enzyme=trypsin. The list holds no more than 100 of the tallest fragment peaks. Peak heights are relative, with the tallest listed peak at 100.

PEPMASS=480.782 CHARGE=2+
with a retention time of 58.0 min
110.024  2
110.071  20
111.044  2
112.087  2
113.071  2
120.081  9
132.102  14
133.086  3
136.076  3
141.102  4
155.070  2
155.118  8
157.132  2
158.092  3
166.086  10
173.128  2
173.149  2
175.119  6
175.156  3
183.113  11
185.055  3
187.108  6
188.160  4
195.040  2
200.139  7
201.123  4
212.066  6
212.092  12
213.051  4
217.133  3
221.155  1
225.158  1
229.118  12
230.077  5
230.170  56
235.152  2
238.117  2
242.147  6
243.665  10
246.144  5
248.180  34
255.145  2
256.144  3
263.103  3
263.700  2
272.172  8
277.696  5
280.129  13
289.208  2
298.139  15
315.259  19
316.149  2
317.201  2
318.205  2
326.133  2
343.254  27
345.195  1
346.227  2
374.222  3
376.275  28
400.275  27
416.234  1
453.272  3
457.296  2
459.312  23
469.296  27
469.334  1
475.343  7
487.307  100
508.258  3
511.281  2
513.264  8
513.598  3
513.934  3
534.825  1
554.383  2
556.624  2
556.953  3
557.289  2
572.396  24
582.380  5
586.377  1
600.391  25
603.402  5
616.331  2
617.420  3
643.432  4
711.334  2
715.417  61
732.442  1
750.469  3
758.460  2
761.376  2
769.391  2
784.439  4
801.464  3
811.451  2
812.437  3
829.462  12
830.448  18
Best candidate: unidentified